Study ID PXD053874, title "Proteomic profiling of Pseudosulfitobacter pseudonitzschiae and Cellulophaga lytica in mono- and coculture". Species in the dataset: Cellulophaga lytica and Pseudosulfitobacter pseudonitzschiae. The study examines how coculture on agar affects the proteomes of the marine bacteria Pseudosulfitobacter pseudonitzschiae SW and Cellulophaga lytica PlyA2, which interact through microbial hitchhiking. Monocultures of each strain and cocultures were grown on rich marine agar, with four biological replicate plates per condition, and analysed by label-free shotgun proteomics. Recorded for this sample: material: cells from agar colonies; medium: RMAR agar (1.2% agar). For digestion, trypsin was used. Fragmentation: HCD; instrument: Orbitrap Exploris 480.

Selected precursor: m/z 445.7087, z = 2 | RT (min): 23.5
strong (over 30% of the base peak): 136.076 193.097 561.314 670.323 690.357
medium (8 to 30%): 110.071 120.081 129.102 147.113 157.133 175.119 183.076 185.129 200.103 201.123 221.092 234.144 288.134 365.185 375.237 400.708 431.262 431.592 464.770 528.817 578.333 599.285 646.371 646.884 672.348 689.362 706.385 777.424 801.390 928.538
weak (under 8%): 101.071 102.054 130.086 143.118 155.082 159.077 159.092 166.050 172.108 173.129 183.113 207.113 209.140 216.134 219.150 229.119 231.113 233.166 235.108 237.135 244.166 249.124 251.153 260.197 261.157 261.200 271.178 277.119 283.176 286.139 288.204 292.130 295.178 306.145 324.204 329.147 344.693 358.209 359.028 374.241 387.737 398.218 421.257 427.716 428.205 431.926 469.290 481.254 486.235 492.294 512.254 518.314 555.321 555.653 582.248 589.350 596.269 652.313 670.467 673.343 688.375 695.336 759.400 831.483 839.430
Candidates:
1. GYASFMSK 99%
Mods: none
Molecular formula: C40H59N9O12S
Theoretical neutral mass: 889.4004 Da
Mass error: +2.8 ppm
Bonds covered: 6 of 7
From protein: Cytochrome c assembly protein (Celly_3147, F0RE09)
Organism: Cellulophaga lytica
Measured neutral mass: 889.403 Da
Fragment ions: 120.081 = imm F, 129.102 = y1-H2O, 130.086 = y1-NH3, 136.076 = imm Y, 147.113 = y1, 193.097 = a2, 216.134 = y2-H2O, 221.092 = b2, 234.144 = y2, 288.134 = int ASF-H2O, 292.130 = b3, 306.145 = int ASF, 365.185 = y3, 512.254 = y4, 599.285 = y5, 652.313 = y6-H2O, 670.323 = y6